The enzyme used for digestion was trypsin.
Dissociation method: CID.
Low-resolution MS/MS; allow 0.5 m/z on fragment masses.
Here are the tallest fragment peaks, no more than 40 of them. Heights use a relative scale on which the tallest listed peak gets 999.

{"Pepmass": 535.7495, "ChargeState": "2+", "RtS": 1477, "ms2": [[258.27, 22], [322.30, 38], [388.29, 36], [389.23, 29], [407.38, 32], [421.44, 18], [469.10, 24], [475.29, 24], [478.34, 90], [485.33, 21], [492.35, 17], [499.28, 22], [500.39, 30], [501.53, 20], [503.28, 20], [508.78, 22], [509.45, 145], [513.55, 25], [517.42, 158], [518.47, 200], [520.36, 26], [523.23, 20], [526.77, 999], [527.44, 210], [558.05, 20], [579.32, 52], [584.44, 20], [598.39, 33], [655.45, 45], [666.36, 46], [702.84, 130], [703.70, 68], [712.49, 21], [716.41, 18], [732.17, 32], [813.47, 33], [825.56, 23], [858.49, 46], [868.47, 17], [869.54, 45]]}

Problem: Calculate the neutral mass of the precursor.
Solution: (m/z − 1.00728) × 2 = 1069.484 Da.

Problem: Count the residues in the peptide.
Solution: 9 residues long.

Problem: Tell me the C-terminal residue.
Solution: Arginine, R.

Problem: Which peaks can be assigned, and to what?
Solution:
322.30	y2 +M[Oxidation]R
478.34	y4 +GV
579.32	y5 +T
666.36	y6 +S
813.47	y7 +F
407.38	y7++
258.27	b2 +QE
492.35	b4 +FS
388.29	b3-NH3
475.29	b4-NH3
526.77	parent-H2O++

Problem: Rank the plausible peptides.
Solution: QEFSTGVM[Oxidation]R (0.99)

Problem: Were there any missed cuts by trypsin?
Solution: Count: 0.